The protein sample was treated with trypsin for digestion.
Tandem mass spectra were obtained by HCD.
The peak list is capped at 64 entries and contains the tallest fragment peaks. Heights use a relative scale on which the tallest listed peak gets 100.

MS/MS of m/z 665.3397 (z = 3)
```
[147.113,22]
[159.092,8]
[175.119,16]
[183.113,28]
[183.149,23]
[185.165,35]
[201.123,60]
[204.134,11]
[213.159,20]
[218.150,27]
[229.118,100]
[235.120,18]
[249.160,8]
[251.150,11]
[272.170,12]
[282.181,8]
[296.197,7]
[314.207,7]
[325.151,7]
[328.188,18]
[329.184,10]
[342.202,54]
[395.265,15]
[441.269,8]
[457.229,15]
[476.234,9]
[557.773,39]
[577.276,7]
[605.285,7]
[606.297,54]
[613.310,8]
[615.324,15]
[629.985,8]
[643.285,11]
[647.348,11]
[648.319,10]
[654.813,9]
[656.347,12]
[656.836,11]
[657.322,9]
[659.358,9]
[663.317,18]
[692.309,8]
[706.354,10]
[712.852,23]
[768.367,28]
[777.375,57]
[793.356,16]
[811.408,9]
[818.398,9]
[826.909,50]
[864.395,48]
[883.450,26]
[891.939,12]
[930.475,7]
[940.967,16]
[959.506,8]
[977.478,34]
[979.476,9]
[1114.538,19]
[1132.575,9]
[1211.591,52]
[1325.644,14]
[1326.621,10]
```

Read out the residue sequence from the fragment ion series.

The 3+ precursor ion, m/z 665.3397, has neutral mass 1992.997 Da.

The y ions, taken from the C-terminus, build up from water plus a proton (19.018):
y1 147.113: +128.095 = K
y2 218.150: +71.037 = A
y4 476.234: +258.084 = possibly E + E
y6 692.309: +216.075 = possibly D + T, or E + S (order not shown)
y7 793.356: +101.047 = T
y8 864.395: +71.039 = A
y9 977.478: +113.083 = L/I
y10 1114.538: +137.060 = H
y11 1211.591: +97.053 = P
y12 1325.644: +114.053 = N
Remaining mass between the last y ion and MH+: 668.36 = a gap, left open

b-ion series, N-terminus onward, starting at 1.007 (a proton):
b2 229.118: +228.111 = possibly D + L/I, or E + V, or M + P (order not shown)
b3 342.202: +113.084 = L/I
b4 441.269: +99.067 = V

Across the two ladders, b 441.269 to the complement of y 1325.644: 228.10 = possibly D + L/I, or E + V, or M + P, or N + N (order not shown)

So far the sequence reads [228.111 Da]LV[228.10 Da]NPHLAT[216.075 Da][258.084 Da]AK, with masses in place of the unread parts. Each L may be isoleucine.

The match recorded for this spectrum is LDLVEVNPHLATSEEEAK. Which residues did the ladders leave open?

LD accounts for the 228.111 gap (calc. 228.111).
EV accounts for the 228.10 gap (calc. 228.111).
SE accounts for the 216.075 gap (calc. 216.075).
EE accounts for the 258.084 gap (calc. 258.085).
Whole peptide: calculated 1993.000 Da, measured 1992.997.

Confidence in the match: firm, 99%
Assigned peaks: b2 229.118, a2 201.123, y14^2+ 777.375, b3 342.202, y11^2+ 606.297, y11 1211.591, y15^2+ 826.909, y8 864.395, y10^2+ 557.773, LV-28 internal 185.165, y9 977.478, y14-18^2+ 768.367, y2 218.150, y16^2+ 883.450, y13^2+ 712.852, y1 147.113, LV internal 213.159, y10 1114.538, y12^2+ 663.317, PH internal 235.120, DLV internal 328.188, y17^2+ 940.967, y7 793.356, DLVE internal 457.229, y12 1325.644, HL internal 251.150, y3-18 329.184, y15-17^2+ 818.398, y12-17^2+ 654.813, y4 476.234, b4 441.269, y6 692.309, a3 314.207